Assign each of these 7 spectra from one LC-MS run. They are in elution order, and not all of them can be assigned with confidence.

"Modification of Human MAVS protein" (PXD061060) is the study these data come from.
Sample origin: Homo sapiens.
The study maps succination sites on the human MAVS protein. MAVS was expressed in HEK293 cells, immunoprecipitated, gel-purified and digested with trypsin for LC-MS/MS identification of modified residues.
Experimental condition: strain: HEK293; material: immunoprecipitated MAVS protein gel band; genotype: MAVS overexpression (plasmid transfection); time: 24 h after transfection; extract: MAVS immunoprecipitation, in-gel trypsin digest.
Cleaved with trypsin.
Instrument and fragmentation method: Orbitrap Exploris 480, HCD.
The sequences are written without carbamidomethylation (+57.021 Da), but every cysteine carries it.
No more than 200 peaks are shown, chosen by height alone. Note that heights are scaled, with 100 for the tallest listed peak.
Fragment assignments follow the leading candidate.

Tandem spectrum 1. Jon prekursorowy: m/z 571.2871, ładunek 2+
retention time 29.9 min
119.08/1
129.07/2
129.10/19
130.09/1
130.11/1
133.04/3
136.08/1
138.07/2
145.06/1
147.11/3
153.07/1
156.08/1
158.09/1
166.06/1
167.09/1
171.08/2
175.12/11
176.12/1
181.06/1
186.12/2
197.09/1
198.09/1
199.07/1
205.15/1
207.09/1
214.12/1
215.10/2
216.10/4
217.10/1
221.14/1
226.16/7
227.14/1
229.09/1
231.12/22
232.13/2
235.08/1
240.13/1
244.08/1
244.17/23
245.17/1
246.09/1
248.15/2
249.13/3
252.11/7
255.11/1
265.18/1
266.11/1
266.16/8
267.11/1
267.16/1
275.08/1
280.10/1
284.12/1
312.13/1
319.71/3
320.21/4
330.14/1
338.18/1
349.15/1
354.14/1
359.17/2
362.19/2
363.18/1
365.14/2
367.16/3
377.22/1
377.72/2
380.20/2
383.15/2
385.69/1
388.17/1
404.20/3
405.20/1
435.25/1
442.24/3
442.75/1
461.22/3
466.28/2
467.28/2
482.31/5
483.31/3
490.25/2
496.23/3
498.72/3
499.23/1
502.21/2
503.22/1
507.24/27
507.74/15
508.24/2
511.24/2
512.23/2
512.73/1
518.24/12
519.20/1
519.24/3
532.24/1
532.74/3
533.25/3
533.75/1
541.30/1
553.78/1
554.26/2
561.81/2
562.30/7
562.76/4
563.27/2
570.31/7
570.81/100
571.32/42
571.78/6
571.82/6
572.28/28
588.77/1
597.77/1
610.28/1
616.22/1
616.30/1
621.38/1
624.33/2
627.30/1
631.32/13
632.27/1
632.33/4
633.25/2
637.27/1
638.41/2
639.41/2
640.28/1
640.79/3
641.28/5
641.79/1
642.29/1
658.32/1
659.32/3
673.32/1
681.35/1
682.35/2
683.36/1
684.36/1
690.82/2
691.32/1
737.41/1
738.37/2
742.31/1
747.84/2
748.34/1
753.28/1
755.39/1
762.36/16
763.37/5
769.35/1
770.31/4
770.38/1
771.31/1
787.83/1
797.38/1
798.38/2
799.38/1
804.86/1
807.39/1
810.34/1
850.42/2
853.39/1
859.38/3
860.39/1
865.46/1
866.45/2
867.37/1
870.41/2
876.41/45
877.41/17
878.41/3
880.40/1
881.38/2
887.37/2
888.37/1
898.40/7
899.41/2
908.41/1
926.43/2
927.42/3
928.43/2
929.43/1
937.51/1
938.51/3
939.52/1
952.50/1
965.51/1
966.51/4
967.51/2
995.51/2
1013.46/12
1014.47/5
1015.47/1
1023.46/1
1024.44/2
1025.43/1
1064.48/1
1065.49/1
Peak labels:
147.11  y(1)
244.17  y(2)
404.20  y(3)
461.22  y(4)
518.24  y(5)
631.32  y(6)
762.36  y(7)
876.41  y(8)
1013.46  y(9)
507.24  y(9)^2
266.16  b(2)
380.20  b(3)
511.24  b(4)
624.33  b(5)
681.35  b(6)
738.37  b(7)
898.40  b(8)
129.10  y(1)-H2O
130.09  y(1)-NH3
226.16  y(2)-H2O
227.14  y(2)-NH3
859.38  y(8)-NH3
498.72  y(9)-NH3^2
248.15  b(2)-H2O
249.13  b(2)-NH3
362.19  b(3)-H2O
363.18  b(3)-NH3
880.40  b(8)-H2O
881.38  b(8)-NH3
870.41  a(8)
246.09  internal NM
252.11  internal HN
275.08  internal GGC
359.17  internal NML
383.15  internal HNM
388.17  internal LGGC
496.23  internal HNML
133.04  imm. C(cam)
130.11  y(1)-H2O isotope
245.17  y(2) isotope
267.16  b(2) isotope
405.20  y(3) isotope
499.23  y(9)-NH3^2 isotope
507.74  y(9)^2 isotope
508.24  y(9)^2 2nd isotope
519.24  y(5) isotope
632.33  y(6) isotope
763.37  y(7) isotope
860.39  y(8)-NH3 isotope
877.41  y(8) isotope
878.41  y(8) 2nd isotope
899.41  b(8) isotope
1014.47  y(9) isotope
1015.47  y(9) 2nd isotope
Possible sequences:
  KHNMLGGCPK (prob. 99%)
Molecular formula: C47H80N16O13S2
From protein: Glutathione S-transferase class-mu 26 kDa isozyme (P08515)

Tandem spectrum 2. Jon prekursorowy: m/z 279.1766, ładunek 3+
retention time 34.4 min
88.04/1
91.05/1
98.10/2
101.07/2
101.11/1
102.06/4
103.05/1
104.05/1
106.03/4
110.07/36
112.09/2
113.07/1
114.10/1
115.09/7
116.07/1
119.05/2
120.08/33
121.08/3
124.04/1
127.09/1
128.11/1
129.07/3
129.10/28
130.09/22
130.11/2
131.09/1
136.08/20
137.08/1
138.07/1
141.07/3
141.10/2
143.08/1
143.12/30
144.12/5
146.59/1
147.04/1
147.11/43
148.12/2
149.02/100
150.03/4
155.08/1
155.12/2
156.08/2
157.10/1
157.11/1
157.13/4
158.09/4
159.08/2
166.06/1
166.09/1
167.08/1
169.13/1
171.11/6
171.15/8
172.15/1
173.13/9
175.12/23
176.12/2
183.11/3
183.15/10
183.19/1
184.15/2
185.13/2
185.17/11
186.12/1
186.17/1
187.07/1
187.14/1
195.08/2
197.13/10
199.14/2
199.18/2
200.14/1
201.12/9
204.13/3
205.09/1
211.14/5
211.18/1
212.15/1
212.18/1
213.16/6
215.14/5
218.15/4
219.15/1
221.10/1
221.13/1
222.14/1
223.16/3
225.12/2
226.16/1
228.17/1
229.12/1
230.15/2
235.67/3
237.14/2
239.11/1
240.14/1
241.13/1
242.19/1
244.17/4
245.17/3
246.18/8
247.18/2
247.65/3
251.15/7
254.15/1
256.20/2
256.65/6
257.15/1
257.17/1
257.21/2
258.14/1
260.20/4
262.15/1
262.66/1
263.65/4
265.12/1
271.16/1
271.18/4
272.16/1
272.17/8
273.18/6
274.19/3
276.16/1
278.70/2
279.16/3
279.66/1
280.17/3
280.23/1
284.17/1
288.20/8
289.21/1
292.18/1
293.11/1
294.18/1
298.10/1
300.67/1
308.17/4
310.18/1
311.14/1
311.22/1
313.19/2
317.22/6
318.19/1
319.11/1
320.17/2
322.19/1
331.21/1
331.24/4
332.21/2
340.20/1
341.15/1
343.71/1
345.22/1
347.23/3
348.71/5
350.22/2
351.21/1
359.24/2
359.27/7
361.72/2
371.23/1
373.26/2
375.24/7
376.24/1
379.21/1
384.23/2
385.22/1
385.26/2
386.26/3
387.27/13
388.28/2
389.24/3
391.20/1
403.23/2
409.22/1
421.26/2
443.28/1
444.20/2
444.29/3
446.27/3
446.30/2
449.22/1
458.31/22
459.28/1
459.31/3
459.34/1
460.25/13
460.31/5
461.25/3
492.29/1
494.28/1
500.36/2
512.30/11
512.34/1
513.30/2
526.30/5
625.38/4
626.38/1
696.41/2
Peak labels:
175.12  y(1)
274.19  y(2)
375.24  y(3)
512.30  y(4)
256.65  y(4)^2
625.38  y(5)
313.19  y(5)^2
361.72  y(6)^2
211.14  b(2)
157.11  y(1)-H2O
158.09  y(1)-NH3
494.28  y(4)-H2O
247.65  y(4)-H2O^2
443.28  b(4)-H2O
222.14  b(4)-H2O^2
183.15  a(2)
110.07  imm. H
112.09  imm. R-NH3
176.12  y(1) isotope
184.15  a(2) isotope
212.15  b(2) isotope
257.15  y(4)^2 isotope
376.24  y(3) isotope
513.30  y(4) isotope
626.38  y(5) isotope
Possible sequences:
  IPLHTVR (prob. 95%)
Molecular formula: C38H66N12O9

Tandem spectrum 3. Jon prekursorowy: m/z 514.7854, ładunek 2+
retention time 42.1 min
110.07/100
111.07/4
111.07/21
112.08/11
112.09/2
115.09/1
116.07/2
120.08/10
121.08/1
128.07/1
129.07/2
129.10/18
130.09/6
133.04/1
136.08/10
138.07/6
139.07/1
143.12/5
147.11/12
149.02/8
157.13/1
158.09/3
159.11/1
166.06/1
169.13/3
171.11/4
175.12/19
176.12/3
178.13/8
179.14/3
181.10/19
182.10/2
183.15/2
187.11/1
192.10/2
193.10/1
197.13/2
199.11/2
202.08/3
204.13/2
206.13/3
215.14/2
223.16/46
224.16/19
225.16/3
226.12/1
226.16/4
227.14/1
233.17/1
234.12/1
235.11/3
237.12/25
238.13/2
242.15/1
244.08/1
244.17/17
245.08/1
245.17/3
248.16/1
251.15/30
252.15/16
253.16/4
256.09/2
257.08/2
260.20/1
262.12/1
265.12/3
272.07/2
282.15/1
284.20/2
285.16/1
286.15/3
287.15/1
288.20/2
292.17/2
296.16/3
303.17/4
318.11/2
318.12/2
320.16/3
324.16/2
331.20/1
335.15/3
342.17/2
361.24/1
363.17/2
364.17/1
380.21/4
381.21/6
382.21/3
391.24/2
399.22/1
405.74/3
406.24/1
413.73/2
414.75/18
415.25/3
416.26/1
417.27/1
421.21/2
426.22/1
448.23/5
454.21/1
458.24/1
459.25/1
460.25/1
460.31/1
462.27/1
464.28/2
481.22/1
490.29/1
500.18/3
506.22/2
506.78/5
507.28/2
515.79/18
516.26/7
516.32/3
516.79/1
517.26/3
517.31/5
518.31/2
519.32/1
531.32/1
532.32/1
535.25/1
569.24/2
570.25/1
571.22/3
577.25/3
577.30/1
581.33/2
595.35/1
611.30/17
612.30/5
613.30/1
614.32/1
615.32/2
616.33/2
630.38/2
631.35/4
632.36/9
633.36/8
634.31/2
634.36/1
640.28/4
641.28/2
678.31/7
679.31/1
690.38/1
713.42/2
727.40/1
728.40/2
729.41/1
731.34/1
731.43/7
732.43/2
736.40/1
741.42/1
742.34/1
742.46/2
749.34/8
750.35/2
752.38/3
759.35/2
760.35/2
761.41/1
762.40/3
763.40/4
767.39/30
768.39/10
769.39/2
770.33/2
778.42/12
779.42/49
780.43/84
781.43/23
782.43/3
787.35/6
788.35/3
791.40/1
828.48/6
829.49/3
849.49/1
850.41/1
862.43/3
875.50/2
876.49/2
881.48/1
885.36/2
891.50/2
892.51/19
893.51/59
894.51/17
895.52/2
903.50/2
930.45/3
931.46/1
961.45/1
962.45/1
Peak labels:
175.12  y(1)
416.26  y(3)
517.31  y(4)
631.35  y(5)
778.42  y(6)
891.50  y(7)
251.15  b(2)
158.09  y(1)-NH3
286.15  y(2)-NH3
614.32  y(5)-NH3
380.21  b(3)-H2O
223.16  a(2)
363.17  internal FNT
110.07  imm. H
112.09  imm. R-NH3
120.08  imm. F
111.07  imm. H isotope
121.08  imm. F isotope
176.12  y(1) isotope
518.31  y(4) isotope
519.32  y(4) 2nd isotope
Possible sequences:
  HLFNTLQR (prob. 75%)

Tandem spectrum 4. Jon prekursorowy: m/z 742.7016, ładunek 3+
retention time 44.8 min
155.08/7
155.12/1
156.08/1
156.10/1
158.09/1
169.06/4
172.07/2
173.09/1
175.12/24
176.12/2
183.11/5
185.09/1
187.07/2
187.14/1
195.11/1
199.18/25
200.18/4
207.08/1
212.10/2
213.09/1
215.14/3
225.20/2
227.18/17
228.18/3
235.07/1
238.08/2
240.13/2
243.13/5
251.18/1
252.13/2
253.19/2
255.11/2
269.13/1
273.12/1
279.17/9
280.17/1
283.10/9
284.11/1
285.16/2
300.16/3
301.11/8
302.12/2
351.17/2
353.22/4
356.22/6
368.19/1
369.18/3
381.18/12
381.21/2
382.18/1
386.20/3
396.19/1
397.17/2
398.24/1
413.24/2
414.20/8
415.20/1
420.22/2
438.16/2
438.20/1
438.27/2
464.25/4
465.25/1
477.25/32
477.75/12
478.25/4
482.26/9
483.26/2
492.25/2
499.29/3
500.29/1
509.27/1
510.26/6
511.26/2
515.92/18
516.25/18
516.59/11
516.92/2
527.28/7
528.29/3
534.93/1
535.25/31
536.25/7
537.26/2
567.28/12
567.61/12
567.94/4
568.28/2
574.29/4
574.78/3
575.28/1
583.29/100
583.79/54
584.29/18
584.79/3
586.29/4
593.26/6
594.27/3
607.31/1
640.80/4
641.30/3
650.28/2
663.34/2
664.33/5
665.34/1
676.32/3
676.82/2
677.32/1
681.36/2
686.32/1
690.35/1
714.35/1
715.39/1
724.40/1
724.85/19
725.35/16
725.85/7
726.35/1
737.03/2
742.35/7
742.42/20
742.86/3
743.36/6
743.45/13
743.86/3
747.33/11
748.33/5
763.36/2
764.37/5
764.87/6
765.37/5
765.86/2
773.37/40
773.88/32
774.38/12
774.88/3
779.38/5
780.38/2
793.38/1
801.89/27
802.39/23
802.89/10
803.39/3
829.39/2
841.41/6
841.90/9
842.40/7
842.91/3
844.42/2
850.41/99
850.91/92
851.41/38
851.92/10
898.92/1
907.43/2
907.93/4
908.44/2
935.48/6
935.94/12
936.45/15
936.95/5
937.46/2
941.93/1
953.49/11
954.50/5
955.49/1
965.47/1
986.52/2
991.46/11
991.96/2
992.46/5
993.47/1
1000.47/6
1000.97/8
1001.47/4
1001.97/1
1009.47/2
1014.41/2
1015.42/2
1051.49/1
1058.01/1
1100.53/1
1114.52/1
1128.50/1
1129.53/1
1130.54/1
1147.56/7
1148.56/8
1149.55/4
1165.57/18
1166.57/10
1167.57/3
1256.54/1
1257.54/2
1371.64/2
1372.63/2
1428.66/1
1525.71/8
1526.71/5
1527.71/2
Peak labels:
175.12  y(1)
586.29  y(5)
420.22  y(7)^2
953.49  y(9)
477.25  y(9)^2
1165.57  y(11)
583.29  y(11)^2
640.80  y(12)^2
676.32  y(13)^2
724.85  y(14)^2
773.37  y(15)^2
801.89  y(16)^2
850.41  y(17)^2
907.43  y(18)^2
935.94  y(19)^2
1000.47  y(20)^2
227.18  b(2)
356.22  b(3)
413.24  b(4)
527.28  b(5)
681.36  b(7)
158.09  y(1)-NH3
273.12  y(2)-NH3
935.48  y(9)-H2O
1051.49  y(10)-NH3
1147.56  y(11)-H2O
1148.56  y(11)-NH3
574.29  y(11)-H2O^2
764.37  y(15)-H2O^2
764.87  y(15)-NH3^2
793.38  y(16)-NH3^2
841.41  y(17)-H2O^2
841.90  y(17)-NH3^2
898.92  y(18)-NH3^2
991.46  y(20)-H2O^2
509.27  b(5)-H2O
510.26  b(5)-NH3
607.31  b(6)-NH3
663.34  b(7)-H2O
664.33  b(7)-NH3
199.18  a(2)
499.29  a(5)
737.03  prec-NH3^3
155.08  internal PG
169.06  internal EG-H2O
172.07  internal GN
185.09  internal DP-CO
187.07  internal EG
195.11  internal PP
212.10  internal NP
213.09  internal DP
215.14  internal LE-CO
243.13  internal LE
252.13  internal PGP
269.13  internal GNP
283.10  internal EGN-H2O
300.16  internal LEG
301.11  internal EGN
381.18  internal PPAD
414.20  internal LEGN
535.25  internal PGPPAD
593.26  internal PPADPD
665.34  internal PRPQAD
156.08  internal PG isotope
176.12  y(1) isotope
200.18  a(2) isotope
228.18  b(2) isotope
284.11  internal EGN-H2O isotope
302.12  internal EGN isotope
382.18  internal PPAD isotope
415.20  internal LEGN isotope
477.75  y(9)^2 isotope
478.25  y(9)^2 2nd isotope
500.29  a(5) isotope
511.26  b(5)-NH3 isotope
528.29  b(5) isotope
536.25  internal PGPPAD isotope
537.26  internal PGPPAD 2nd isotope
574.78  y(11)-H2O^2 isotope
575.28  y(11)-H2O^2 2nd isotope
583.79  y(11)^2 isotope
584.29  y(11)^2 2nd isotope
584.79  y(11)^2 3rd isotope
594.27  internal PPADPD isotope
641.30  y(12)^2 isotope
676.82  y(13)^2 isotope
677.32  y(13)^2 2nd isotope
725.35  y(14)^2 isotope
725.85  y(14)^2 2nd isotope
726.35  y(14)^2 3rd isotope
765.37  y(15)-NH3^2 isotope
765.86  y(15)-NH3^2 2nd isotope
773.88  y(15)^2 isotope
774.38  y(15)^2 2nd isotope
774.88  y(15)^2 3rd isotope
802.39  y(16)^2 isotope
802.89  y(16)^2 2nd isotope
803.39  y(16)^2 3rd isotope
842.40  y(17)-NH3^2 isotope
842.91  y(17)-NH3^2 2nd isotope
850.91  y(17)^2 isotope
851.41  y(17)^2 2nd isotope
851.92  y(17)^2 3rd isotope
907.93  y(18)^2 isotope
908.44  y(18)^2 2nd isotope
936.45  y(19)^2 isotope
936.95  y(19)^2 2nd isotope
954.50  y(9) isotope
955.49  y(9) 2nd isotope
991.96  y(20)-H2O^2 isotope
1000.97  y(20)^2 isotope
1001.47  y(20)^2 2nd isotope
1001.97  y(20)^2 3rd isotope
1166.57  y(11) isotope
1167.57  y(11) 2nd isotope
Possible sequences:
  LLEGNPGPPADPDGGPRPQADR (prob. 99%)
Molecular formula: C94H148N30O33
From protein: Mitochondrial antiviral-signaling protein (MAVS, Q7Z434)

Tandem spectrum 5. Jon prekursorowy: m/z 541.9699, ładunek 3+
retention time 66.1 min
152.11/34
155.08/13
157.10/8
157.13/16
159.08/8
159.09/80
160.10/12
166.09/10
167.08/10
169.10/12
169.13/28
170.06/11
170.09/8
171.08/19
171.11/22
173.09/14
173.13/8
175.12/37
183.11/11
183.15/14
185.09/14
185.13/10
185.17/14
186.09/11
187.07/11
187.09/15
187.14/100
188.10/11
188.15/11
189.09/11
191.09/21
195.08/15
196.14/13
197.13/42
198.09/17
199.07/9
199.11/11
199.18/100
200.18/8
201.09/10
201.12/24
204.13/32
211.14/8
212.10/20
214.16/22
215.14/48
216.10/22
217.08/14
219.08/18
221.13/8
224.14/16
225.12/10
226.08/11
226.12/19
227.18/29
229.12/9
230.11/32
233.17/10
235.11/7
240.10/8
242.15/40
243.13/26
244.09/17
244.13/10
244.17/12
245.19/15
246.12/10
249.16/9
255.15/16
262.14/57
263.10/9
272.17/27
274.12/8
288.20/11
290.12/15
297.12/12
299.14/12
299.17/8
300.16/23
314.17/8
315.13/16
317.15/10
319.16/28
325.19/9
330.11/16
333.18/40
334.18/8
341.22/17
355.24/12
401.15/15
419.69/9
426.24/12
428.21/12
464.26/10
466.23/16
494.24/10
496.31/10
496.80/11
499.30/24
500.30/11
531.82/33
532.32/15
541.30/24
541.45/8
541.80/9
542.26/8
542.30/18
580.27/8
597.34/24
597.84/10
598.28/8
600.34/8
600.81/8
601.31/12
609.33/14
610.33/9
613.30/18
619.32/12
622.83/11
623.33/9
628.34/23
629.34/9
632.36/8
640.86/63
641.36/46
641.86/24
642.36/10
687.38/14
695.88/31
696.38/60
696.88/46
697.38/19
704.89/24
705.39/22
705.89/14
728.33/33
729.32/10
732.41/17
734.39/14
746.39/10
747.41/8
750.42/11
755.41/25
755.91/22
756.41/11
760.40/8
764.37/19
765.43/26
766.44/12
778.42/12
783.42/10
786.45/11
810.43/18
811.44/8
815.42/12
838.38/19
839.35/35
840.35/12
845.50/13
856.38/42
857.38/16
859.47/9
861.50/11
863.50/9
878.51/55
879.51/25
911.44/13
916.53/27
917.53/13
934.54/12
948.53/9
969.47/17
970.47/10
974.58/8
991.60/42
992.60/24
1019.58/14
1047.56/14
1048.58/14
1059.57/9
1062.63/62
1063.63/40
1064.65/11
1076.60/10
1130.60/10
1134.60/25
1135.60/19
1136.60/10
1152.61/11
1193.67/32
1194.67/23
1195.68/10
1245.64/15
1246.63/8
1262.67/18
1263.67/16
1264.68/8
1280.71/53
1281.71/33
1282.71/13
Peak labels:
262.14  y(2)
333.18  y(3)
609.33  y(5)
765.43  y(6)
878.51  y(7)
991.60  y(8)
496.31  y(8)^2
1062.63  y(9)
531.82  y(9)^2
1193.67  y(10)
597.34  y(10)^2
1280.71  y(11)
640.86  y(11)^2
704.89  y(12)^2
755.41  y(13)^2
215.14  b(2)
244.13  y(2)-H2O
974.58  y(8)-NH3
695.88  y(12)-H2O^2
696.38  y(12)-NH3^2
197.13  b(2)-H2O
325.19  b(3)-H2O
187.14  a(2)
290.12  internal SMA
299.14  internal TQS-H2O
300.16  internal IAD
317.15  internal TQS
188.15  a(2) isotope
334.18  y(3) isotope
532.32  y(9)^2 isotope
597.84  y(10)^2 isotope
610.33  y(5) isotope
641.36  y(11)^2 isotope
641.86  y(11)^2 2nd isotope
642.36  y(11)^2 3rd isotope
696.88  y(12)-NH3^2 isotope
697.38  y(12)-NH3^2 2nd isotope
705.39  y(12)^2 isotope
705.89  y(12)^2 2nd isotope
755.91  y(13)^2 isotope
756.41  y(13)^2 2nd isotope
766.44  y(6) isotope
879.51  y(7) isotope
992.60  y(8) isotope
1063.63  y(9) isotope
1194.67  y(10) isotope
1195.68  y(10) 2nd isotope
1281.71  y(11) isotope
1282.71  y(11) 2nd isotope
Possible sequences:
  LTQSMAIIRYIADK with an M+1 precursor (prob. 99%)
Molecular formula: C72H123N19O21S
From protein: Glutathione S-transferase class-mu 26 kDa isozyme (P08515)

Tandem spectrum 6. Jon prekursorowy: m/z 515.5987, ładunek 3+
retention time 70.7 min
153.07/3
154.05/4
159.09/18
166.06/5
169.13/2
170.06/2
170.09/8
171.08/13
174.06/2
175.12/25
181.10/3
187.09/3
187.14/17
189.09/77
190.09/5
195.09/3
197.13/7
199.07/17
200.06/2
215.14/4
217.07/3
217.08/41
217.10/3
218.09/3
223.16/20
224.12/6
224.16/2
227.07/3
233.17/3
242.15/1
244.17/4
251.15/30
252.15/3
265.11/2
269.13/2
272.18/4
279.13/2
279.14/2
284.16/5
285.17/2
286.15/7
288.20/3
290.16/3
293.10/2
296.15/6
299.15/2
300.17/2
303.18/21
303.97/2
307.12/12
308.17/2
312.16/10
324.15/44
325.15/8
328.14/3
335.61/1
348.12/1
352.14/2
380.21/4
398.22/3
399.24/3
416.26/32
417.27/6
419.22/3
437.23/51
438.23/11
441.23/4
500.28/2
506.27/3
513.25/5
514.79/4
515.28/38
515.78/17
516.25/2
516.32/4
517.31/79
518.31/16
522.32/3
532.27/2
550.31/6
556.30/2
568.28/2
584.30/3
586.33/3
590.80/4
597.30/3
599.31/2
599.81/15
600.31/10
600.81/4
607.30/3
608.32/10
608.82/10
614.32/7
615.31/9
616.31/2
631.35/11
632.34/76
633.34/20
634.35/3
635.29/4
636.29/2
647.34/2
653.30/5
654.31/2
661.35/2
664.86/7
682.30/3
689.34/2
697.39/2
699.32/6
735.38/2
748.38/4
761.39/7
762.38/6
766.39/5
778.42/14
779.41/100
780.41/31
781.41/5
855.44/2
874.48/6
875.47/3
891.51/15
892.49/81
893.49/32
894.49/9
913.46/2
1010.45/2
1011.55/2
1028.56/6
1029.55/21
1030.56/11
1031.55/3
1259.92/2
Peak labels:
175.12  y(1)
303.18  y(2)
416.26  y(3)
517.31  y(4)
632.34  y(5)
779.41  y(6)
892.49  y(7)
1029.55  y(8)
608.32  y(9)^2
664.86  y(10)^2
217.08  b(2)
653.30  b(5)
766.39  b(6)
913.46  b(7)
285.17  y(2)-H2O
286.15  y(2)-NH3
399.24  y(3)-NH3
500.28  y(4)-NH3
614.32  y(5)-H2O
615.31  y(5)-NH3
761.39  y(6)-H2O
874.48  y(7)-H2O
875.47  y(7)-NH3
1011.55  y(8)-H2O
506.27  y(8)-H2O^2
599.31  y(9)-H2O^2
599.81  y(9)-NH3^2
199.07  b(2)-H2O
312.16  b(3)-H2O
635.29  b(5)-H2O
748.38  b(6)-H2O
189.09  a(2)
187.14  internal TL-CO
197.13  internal TL-H2O
215.14  internal TL
223.16  internal HL-CO
242.15  internal LQ
251.15  internal HL
272.18  internal LW-CO
296.15  internal WH-CO
300.17  internal LW
324.15  internal WH
398.22  internal HLF
437.23  internal LWH
513.25  internal HLFN[Deamidated]
550.31  internal LWHL
584.30  internal WHLF
159.09  imm. W
190.09  a(2) isotope
218.09  b(2) isotope
224.16  internal HL-CO isotope
252.15  internal HL isotope
325.15  internal WH isotope
417.27  y(3) isotope
438.23  internal LWH isotope
518.31  y(4) isotope
600.31  y(9)-NH3^2 isotope
600.81  y(9)-NH3^2 2nd isotope
608.82  y(9)^2 isotope
616.31  y(5)-NH3 isotope
633.34  y(5) isotope
634.35  y(5) 2nd isotope
636.29  b(5)-H2O isotope
654.31  b(5) isotope
780.41  y(6) isotope
781.41  y(6) 2nd isotope
893.49  y(7) isotope
894.49  y(7) 2nd isotope
1030.56  y(8) isotope
Possible sequences:
  DTLWHLFN[Deamidated]TLQR (prob. 99%)
Molecular formula: C71H105N19O20
From protein: Mitochondrial antiviral-signaling protein (MAVS, Q7Z434)

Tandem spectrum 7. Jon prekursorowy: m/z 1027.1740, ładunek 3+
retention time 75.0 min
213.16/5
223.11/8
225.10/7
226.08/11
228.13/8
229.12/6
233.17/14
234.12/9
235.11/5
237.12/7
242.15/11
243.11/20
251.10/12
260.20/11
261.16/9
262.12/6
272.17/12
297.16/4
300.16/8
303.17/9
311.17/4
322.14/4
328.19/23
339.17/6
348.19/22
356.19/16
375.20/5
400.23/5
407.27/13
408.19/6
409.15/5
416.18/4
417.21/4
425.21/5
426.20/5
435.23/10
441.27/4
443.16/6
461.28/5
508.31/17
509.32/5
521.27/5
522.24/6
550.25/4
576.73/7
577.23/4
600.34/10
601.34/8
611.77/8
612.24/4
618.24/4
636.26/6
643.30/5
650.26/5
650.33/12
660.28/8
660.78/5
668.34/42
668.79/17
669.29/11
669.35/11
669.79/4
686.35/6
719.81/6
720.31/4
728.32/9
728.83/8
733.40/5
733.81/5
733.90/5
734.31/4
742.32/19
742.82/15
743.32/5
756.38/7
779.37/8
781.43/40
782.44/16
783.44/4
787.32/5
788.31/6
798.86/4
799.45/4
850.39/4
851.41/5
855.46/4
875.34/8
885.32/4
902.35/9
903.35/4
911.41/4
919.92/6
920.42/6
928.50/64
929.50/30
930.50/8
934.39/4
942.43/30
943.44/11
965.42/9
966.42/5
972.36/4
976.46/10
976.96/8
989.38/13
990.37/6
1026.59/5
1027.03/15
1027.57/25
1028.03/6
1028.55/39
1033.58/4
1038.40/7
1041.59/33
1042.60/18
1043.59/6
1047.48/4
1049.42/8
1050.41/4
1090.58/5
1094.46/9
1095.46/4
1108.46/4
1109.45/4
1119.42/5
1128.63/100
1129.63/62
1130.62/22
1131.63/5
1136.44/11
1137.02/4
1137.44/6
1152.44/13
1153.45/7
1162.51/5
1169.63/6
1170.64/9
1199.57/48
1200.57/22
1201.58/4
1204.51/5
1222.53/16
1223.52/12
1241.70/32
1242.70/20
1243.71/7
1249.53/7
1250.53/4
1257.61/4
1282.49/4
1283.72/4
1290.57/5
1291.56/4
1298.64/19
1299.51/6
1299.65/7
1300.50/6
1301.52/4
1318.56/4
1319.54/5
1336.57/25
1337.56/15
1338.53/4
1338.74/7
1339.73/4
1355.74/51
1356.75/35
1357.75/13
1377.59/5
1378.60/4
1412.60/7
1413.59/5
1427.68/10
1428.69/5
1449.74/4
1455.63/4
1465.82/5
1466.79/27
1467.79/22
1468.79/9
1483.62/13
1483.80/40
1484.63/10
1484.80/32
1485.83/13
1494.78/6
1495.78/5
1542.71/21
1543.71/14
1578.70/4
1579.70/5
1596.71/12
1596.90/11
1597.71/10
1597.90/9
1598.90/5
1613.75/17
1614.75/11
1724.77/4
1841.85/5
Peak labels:
260.20  y(2)
407.27  y(3)
508.31  y(4)
668.34  y(5)
781.43  y(6)
928.50  y(7)
1241.70  y(10)
1355.74  y(11)
1483.80  y(12)
1596.90  y(13)
348.19  b(3)
435.23  b(4)
550.25  b(5)
850.39  b(8)
965.42  b(9)
1094.46  b(10)
1222.53  b(11)
611.77  b(11)^2
1336.57  b(12)
668.79  b(12)^2
1483.62  b(13)
742.32  b(13)^2
1596.71  b(14)
798.86  b(14)^2
1724.77  b(15)
919.92  b(16)^2
976.46  b(17)^2
650.33  y(5)-H2O
733.40  y(12)-H2O^2
417.21  b(4)-H2O
1204.51  b(11)-H2O
1318.56  b(12)-H2O
1319.54  b(12)-NH3
660.28  b(12)-NH3^2
733.81  b(13)-NH3^2
1578.70  b(14)-H2O
1579.70  b(14)-NH3
911.41  b(16)-NH3^2
1455.63  a(13)
223.11  internal YS-CO
228.13  internal NL
233.17  internal FI-CO
234.12  internal NF-CO
235.11  internal AY
242.15  internal IQ
243.11  internal QN
251.10  internal YS
261.16  internal FI
262.12  internal NF
322.14  internal AYS
356.19  internal IQN
375.20  internal NFI
409.15  internal CTF
416.18  internal N[Deamidated]GKD
461.28  internal LSLF
522.24  internal FLCT
509.32  y(4) isotope
660.78  b(12)-NH3^2 isotope
669.29  b(12)^2 isotope
669.35  y(5) isotope
669.79  b(12)^2 2nd isotope
733.90  y(12)-H2O^2 isotope
734.31  b(13)-NH3^2 isotope
742.82  b(13)^2 isotope
743.32  b(13)^2 2nd isotope
782.44  y(6) isotope
783.44  y(6) 2nd isotope
920.42  b(16)^2 isotope
929.50  y(7) isotope
930.50  y(7) 2nd isotope
966.42  b(9) isotope
976.96  b(17)^2 isotope
1095.46  b(10) isotope
1223.52  b(11) isotope
1242.70  y(10) isotope
1243.71  y(10) 2nd isotope
1337.56  b(12) isotope
1356.75  y(11) isotope
1357.75  y(11) 2nd isotope
1484.63  b(13) isotope
1484.80  y(12) isotope
1597.71  b(14) isotope
1597.90  y(13) isotope
1598.90  y(13) 2nd isotope
Possible sequences:
  LAYSN[Deamidated]GKDDEQNFIQNLSLFLCTFLK (prob. 90%)
Molecular formula: C139H211N33O44S
From protein: Exportin-1 (XPO1, O14980)